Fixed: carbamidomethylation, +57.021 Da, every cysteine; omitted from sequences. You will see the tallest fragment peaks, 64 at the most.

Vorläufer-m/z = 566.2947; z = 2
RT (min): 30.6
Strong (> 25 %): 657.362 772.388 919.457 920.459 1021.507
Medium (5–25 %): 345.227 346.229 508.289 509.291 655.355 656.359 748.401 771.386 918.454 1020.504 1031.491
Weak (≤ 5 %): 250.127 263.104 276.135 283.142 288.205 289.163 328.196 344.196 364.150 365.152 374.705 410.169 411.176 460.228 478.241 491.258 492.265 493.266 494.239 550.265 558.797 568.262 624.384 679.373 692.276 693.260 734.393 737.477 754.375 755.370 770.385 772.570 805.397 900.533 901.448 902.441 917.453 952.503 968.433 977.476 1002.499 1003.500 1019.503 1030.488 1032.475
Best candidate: LTFDFYGIR (highly likely, 90%)
PTMs: none
Monoisotopic mass: 1130.5760 Da
Explained intensity: 7%
Backbone bonds with an ion: 6 of 8
From protein: NADH-quinone oxidoreductase subunit C (nuoC, A0A4Y6CT84)
Protein positions: 112-120
Neutral mass: 1130.575 Da
Order not shown by the fragments: L1-T2, I8-R9
Ion assignments:
y2: 288.21
y3: 345.23
y4: 508.29
y5: 655.36
y6: 770.39
y7: 917.45
y3-17: 328.20
y4-17: 491.26
b3-18: 344.20

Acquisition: Origin (species): Myxococcus xanthus. Conditions of this sample: material: cells; treatment: biotin 100 µM and cephalexin 35 µg/ml; time: 4 h; medium: 1% CTT liquid medium; extract: streptavidin enrichment of biotinylated proteins, on-bead tryptic digest. Proteolytic enzyme: trypsin. Peptides were fragmented with HCD and the spectra were recorded on Orbitrap Exploris 480.